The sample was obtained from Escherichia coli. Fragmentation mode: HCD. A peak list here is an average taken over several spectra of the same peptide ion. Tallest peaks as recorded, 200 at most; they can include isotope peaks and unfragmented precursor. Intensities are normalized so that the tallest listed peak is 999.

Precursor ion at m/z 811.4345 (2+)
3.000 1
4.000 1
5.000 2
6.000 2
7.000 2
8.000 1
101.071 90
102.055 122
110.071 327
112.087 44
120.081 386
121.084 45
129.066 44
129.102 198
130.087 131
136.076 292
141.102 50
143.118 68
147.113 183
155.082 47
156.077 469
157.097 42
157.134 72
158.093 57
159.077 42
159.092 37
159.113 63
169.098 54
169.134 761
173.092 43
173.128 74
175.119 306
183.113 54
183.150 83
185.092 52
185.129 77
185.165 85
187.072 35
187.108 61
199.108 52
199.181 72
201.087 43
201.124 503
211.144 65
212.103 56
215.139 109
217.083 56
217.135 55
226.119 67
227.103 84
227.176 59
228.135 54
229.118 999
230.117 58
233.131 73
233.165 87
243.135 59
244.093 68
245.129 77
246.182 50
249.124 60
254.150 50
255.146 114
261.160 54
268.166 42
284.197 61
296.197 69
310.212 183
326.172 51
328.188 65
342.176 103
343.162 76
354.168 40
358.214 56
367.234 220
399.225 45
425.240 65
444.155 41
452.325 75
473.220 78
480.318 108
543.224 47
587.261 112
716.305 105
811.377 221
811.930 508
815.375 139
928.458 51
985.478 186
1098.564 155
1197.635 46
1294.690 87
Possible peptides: {"VEVPVLGIVENMSVH": "99%"}
Modified residues: none | Chemical formula: C72H120N18O22S | Intensity explained: 44% | Cleavages seen: 13 of 14 | Order taken from the database: V1-E2
Peak assignments:
m/z 102.055: imm. E
m/z 110.071: imm. H
m/z 156.077: y1
m/z 201.124: a2
m/z 229.118: b2
m/z 230.117: b2 isotope
m/z 255.146: y2
m/z 284.197: internal LGI
m/z 296.197: internal VPV
m/z 310.212: internal PVL
m/z 326.172: internal EVP
m/z 328.188: b3
m/z 342.176: y3
m/z 343.162: internal VEN
m/z 367.234: internal PVLG
m/z 399.225: internal GIVE
m/z 425.240: b4
m/z 473.220: y4
m/z 480.318: internal PVLGI
m/z 587.261: y5
m/z 716.305: y6
m/z 815.375: y7
m/z 928.458: y8
m/z 985.478: y9
m/z 1098.564: y10
m/z 1197.635: y11
m/z 1294.690: y12